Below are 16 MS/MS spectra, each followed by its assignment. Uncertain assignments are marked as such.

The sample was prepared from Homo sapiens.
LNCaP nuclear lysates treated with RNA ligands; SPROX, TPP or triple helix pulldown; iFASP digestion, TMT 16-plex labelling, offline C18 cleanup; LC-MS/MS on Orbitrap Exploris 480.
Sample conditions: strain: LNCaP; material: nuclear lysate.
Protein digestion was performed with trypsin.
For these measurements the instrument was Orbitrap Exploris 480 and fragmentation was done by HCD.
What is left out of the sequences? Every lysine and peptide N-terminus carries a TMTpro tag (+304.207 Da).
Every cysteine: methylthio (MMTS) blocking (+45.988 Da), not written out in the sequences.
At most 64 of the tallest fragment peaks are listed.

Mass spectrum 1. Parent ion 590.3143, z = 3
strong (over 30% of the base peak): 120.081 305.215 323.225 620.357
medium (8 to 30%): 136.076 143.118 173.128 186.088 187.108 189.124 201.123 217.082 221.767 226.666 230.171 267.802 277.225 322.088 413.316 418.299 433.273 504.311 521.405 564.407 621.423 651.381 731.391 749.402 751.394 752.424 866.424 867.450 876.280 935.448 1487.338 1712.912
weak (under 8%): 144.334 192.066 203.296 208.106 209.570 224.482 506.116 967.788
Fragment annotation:
- 189.124: y2 +GL
- 433.273: b1 +Q
- 504.311: b2 +A
- 651.381: b3 +F
- 752.424: b4 +T
- 867.450: b5 +D
- 120.081: imm F
- 305.215: cleaved tag
Possible identities: {"QAFTDVATGSLGQGL": "85%"}

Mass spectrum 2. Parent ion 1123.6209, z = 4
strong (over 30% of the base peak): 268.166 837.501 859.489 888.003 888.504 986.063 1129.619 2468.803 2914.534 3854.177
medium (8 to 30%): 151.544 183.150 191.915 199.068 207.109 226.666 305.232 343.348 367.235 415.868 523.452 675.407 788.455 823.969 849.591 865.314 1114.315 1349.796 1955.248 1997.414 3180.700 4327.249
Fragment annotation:
- 837.501: y5
- 788.455: b4
- 1349.796: b6 +KE
- 675.407: b6^2
- 823.969: b9^2 +PEA
- 859.489: b10^2 +A
- 888.003: b11^2 +G
- 986.063: b13^2 +PV
- 1129.619: b16^2 +GTE
- 268.166: internal PLG
- 367.235: internal PLGV
- 888.504: b11^2 13C
Possible identities: {"NQQLKEPEAAGPVGTEPTVETLEPLGVLFPSTTK selected as M+1": "60%"}

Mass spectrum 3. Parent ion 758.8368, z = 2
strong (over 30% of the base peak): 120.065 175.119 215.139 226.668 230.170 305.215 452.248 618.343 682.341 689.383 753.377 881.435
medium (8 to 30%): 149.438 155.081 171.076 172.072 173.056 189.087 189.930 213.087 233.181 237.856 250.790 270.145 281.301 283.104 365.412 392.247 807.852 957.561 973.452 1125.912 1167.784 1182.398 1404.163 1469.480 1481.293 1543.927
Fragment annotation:
- 120.065: y1 +T
- 452.248: b1 +M(ox)
- 682.341: b3 +TE
- 753.377: b4 +A
- 881.435: b5 +Q
- 189.087: y2-18
- 618.343: b3-64
- 689.383: b4-64
- 305.215: cleaved tag
Possible identities: {"M(ox)TEAQEDGQST": "99%"}

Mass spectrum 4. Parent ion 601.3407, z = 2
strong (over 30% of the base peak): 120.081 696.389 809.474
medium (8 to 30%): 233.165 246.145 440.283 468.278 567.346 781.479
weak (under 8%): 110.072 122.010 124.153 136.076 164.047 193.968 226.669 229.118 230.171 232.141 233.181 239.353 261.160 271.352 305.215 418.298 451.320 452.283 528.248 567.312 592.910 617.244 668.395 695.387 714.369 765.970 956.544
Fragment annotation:
- 246.145: y2 +LN
- 468.278: b1 +Y
- 567.346: b2 +V
- 696.389: b3 +E
- 809.474: b4 +L
- 956.544: b5 +F
- 229.118: y2-17
- 440.283: a1
- 668.395: a3
- 781.479: a4
- 233.165: internal LF-28
- 261.160: internal LF
- 120.081: imm F
- 136.076: imm Y
- 305.215: cleaved tag
Possible identities: {"YVELFLN": "95%"}

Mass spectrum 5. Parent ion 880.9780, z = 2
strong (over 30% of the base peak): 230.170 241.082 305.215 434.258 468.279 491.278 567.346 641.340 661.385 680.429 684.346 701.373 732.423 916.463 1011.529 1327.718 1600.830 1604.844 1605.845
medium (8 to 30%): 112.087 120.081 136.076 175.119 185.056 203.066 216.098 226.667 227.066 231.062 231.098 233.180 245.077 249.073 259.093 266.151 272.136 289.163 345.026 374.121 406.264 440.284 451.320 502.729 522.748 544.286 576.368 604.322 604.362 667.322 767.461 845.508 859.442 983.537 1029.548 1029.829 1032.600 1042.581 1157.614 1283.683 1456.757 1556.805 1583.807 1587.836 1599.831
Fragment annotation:
- 175.119: y1 +R
- 289.163: y2 +N
- 604.322: y5 +PAF
- 701.373: y6 +P
- 859.442: y8 +GT
- 916.463: y9 +G
- 1029.548: y10 +I
- 1157.614: y12 +GA
- 1327.718: y14 +GI
- 434.258: b1 +E
- 491.278: b2 +G
- 604.362: b3 +I
- 661.385: b4 +G
- 732.423: b5 +A
- 845.508: b6 +I
- 272.136: y2-17
- 684.346: y6-17
- 1011.529: y10-18
- 1042.581: b9-18
- 406.264: a1
- 576.368: a3
- 216.098: internal GGT
- 266.151: internal PPA
- 112.087: imm R-17
- 120.081: imm F
- 305.215: cleaved tag
Possible identities: {"EGIGAIGGTPPAFNR": "99%"}

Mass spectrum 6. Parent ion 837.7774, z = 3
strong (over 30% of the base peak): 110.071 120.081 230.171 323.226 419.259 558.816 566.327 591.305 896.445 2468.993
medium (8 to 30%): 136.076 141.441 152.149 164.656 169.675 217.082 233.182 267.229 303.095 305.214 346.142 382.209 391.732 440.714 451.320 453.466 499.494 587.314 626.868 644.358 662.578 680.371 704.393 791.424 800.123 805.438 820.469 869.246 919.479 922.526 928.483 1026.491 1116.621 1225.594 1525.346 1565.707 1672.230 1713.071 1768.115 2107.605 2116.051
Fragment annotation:
- 451.320: y1 +K
- 922.526: y6
- 1116.621: y8 +PP
- 558.816: y8^2
- 591.305: b3 +GND
- 704.393: b4 +L
- 805.438: b5 +T
- 919.479: b6 +N
- 120.081: imm F
- 305.214: cleaved tag
Possible identities: {"GNDLTNFTDIPPGGVEEK": "80%"}

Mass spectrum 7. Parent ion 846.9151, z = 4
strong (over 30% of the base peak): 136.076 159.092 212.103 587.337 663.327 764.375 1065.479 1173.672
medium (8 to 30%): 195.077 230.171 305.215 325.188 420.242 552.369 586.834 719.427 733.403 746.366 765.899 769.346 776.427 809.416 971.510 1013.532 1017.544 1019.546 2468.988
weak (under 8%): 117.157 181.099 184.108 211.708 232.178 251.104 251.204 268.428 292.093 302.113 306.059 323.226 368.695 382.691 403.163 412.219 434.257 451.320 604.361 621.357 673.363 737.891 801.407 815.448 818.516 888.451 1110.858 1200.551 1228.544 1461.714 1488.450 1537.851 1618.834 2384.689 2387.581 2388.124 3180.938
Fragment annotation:
- 818.516: y4
- 1173.672: y8
- 587.337: y8^2
- 673.363: y10^2 +GD
- 765.899: y12^2 +GQ
- 809.416: y13^2 +S
- 971.510: y16^2 +PNL
- 420.242: b1 +D
- 663.327: b3 +QD
- 764.375: b4 +T
- 1065.479: b6 +WD
- 1228.544: b7 +Y
- 746.366: b4-18
- 1200.551: a7
- 184.108: internal NP-28
- 212.103: internal NP
- 302.113: internal WD
- 325.188: internal PNL
- 403.163: internal DTW
- 412.219: internal PNLS
- 136.076: imm Y
- 159.092: imm W
- 305.215: cleaved tag
Possible identities: {"DQDTWDYTNPNLSGQGDPGSNPNKR": "90%"}

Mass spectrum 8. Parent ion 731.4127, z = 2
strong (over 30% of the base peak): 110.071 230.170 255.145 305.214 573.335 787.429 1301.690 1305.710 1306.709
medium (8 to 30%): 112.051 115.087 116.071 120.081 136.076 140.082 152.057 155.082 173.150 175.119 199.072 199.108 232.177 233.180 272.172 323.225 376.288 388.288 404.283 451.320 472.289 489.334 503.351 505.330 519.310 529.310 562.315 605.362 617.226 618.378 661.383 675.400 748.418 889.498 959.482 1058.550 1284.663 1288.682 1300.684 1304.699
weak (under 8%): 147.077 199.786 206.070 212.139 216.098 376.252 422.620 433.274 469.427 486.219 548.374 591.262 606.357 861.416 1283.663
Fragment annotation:
- 175.119: y1 +R
- 272.172: y2 +P
- 472.289: y4 +SL
- 573.335: y5 +T
- 787.429: y7 +VD
- 959.482: y9 +GD
- 1058.550: y10 +V
- 404.283: b1 +V
- 503.351: b2 +V
- 675.400: b4 +GD
- 889.498: b6 +VD
- 255.145: y2-17
- 376.288: a1
- 305.214: cleaved tag
Possible identities: {"VVGDVDTSLPR": "99%"}

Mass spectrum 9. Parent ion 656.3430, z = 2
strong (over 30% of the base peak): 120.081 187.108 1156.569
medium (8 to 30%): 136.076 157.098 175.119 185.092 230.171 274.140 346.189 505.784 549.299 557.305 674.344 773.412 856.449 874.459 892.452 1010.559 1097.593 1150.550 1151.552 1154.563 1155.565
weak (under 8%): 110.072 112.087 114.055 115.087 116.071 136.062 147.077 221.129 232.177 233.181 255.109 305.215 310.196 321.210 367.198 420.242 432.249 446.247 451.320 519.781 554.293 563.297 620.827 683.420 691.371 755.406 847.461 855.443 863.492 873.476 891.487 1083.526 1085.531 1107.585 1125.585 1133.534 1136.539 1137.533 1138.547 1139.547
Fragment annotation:
- 187.108: y2 +PA
- 274.140: y3 +S
- 892.452: y8
- 420.242: b1 +D
- 691.371: b3 +RD
- 891.487: b5 +VT
- 446.247: b5^2
- 519.781: b6^2 +F
- 1125.585: b7 +S
- 563.297: b7^2
- 674.344: b3-17
- 773.412: b4-17
- 873.476: b5-18
- 874.459: b5-17
- 1107.585: b7-18
- 554.293: b7-18^2
- 863.492: a5
- 1097.593: a7
- 112.087: imm R-17
- 120.081: imm F
- 305.215: cleaved tag
Possible identities: {"DRDVTFSPA": "98%"}

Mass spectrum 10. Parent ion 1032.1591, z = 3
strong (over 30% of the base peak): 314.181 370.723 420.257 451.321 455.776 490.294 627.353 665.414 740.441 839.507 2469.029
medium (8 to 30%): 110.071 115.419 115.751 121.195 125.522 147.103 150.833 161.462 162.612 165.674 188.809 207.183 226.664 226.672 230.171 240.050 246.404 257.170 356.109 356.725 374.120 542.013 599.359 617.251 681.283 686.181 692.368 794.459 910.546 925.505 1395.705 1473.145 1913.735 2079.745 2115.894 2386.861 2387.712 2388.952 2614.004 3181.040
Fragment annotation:
- 451.321: y1 +K
- 665.414: y3 +DV
- 794.459: y4 +E
- 490.294: b2 +GQ
- 627.353: b3 +H
- 314.181: b3^2
- 740.441: b4 +L
- 370.723: b4^2
- 839.507: b5 +V
- 420.257: b5^2
- 910.546: b6 +A
- 455.776: b6^2
- 599.359: a3
- 356.109: internal EED-18
- 374.120: internal EED
- 110.071: imm H
Possible identities: {"GQHLVAVEEDAESEDEEEEDVK": "90%"}

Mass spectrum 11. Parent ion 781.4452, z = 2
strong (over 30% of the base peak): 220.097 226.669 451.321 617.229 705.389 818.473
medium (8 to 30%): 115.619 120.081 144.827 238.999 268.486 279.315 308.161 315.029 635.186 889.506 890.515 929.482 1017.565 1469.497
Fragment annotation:
- 705.389: b3 +VWD
- 818.473: b4 +L
- 889.506: b5 +A
- 1017.565: b6 +Q
- 890.515: b5 13C
Possible identities: {"VWDLAQQVVLS": "75%"}

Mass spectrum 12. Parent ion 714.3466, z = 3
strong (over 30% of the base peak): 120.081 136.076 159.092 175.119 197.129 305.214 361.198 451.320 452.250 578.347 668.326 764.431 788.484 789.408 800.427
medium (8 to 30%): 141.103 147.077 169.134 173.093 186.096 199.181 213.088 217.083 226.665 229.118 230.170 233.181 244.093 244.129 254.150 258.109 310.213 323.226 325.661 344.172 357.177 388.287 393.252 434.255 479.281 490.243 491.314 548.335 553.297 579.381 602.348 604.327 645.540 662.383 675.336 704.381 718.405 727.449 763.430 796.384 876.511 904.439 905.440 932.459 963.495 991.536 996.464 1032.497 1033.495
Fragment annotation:
- 175.119: y1 +R
- 361.198: y2 +W
- 490.243: y3 +Q(deam)
- 789.408: y5 +LW
- 904.439: y6 +D
- 1032.497: y7 +Q
- 452.250: b1 +M(ox)
- 553.297: b2 +T
- 668.326: b3 +D
- 796.384: b4 +Q
- 996.464: b6 +EA
- 344.172: y2-17
- 604.327: b3-64
- 357.177: internal IQD
- 159.092: imm W
- 305.214: cleaved tag
- 905.440: y6 13C
- 1033.495: y7 13C
Possible identities: {"M(ox)TDQEAIQDLWQ(deam)WR": "98%"}

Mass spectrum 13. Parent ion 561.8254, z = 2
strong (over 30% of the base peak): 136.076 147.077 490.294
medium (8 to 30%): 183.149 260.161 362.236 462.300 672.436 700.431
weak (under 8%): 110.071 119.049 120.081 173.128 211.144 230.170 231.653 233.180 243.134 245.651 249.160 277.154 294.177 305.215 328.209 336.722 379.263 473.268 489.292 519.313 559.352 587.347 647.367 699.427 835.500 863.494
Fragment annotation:
- 147.077: y1 +Q
- 260.161: y2 +I
- 362.236: b1 +G
- 490.294: b2 +Q
- 587.347: b3 +P
- 700.431: b4 +I
- 863.494: b5 +Y
- 243.134: y2-17
- 473.268: b2-17
- 462.300: a2
- 559.352: a3
- 672.436: a4
- 835.500: a5
- 183.149: internal PI-28
- 211.144: internal PI
- 249.160: internal IY-28
- 277.154: internal IY
- 136.076: imm Y
- 305.215: cleaved tag
Possible identities: {"GQPIYIQ": "99%"}

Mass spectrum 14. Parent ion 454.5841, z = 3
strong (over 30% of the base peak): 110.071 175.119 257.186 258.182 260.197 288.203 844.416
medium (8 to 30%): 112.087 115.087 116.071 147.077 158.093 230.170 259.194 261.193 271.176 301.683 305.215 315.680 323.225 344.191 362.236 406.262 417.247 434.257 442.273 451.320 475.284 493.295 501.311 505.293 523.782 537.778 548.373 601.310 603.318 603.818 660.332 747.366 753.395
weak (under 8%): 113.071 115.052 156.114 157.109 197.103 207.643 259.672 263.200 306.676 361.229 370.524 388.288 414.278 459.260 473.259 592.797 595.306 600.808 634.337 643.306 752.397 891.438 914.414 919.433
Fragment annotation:
- 175.119: y1 +R
- 288.203: y2 +L
- 417.247: y3 +E
- 660.332: y5 +NE
- 747.366: y6 +S
- 844.416: y7 +P
- 362.236: b1 +G
- 259.672: b2^2 +R
- 473.259: b6^2
- 537.778: b7^2 +E
- 157.109: y1-18
- 158.093: y1-17
- 271.176: y2-17
- 643.306: y5-17
- 501.311: b2-17
- 112.087: imm R-17
- 305.215: cleaved tag
Possible identities: {"GRPSNEELR": "99%"}

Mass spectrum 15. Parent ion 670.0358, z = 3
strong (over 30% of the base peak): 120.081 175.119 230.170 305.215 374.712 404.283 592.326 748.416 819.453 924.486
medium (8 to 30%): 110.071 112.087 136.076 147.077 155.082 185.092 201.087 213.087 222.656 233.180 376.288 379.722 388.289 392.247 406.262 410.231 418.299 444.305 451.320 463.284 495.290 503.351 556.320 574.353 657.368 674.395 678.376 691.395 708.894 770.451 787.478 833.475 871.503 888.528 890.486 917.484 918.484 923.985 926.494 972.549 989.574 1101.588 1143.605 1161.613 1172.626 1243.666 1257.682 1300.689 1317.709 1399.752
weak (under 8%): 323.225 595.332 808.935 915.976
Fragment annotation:
- 175.119: y1 +R
- 444.305: y3 +LR
- 222.656: y3^2
- 674.395: y5 +TE
- 787.478: y6 +L
- 888.528: y7 +T
- 989.574: y8 +T
- 495.290: y8^2
- 595.332: y10^2 +AE
- 1317.709: y12 +GA
- 708.894: y13^2 +V
- 808.935: y15^2 +AE
- 392.247: b1 +S
- 463.284: b2 +A
- 592.326: b3 +E
- 691.395: b4 +V
- 748.416: b5 +G
- 819.453: b6 +A
- 890.486: b7 +A
- 556.320: y4-17
- 657.368: y5-17
- 770.451: y6-17
- 871.503: y7-17
- 972.549: y8-17
- 1101.588: y9-17
- 1172.626: y10-17
- 1243.666: y11-17
- 1300.689: y12-17
- 1399.752: y13-17
- 201.087: internal AE
- 112.087: imm R-17
- 305.215: cleaved tag
Possible identities: {"SAEVGAAETTLTELRR": "99%"}

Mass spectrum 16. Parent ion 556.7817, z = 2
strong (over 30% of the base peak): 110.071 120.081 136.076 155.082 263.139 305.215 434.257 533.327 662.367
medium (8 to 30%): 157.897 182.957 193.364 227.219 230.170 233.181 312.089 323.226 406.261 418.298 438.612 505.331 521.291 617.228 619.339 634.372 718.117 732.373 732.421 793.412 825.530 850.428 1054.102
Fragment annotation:
- 263.139: y2 +PF
- 434.257: b1 +E
- 533.327: b2 +V
- 662.367: b3 +E
- 793.412: b4 +M
- 850.428: b5 +G
- 406.261: a1
- 505.331: a2
- 634.372: a3
- 155.082: internal GP
- 120.081: imm F
- 305.215: cleaved tag
Possible identities: {"EVEMGPF": "95%"}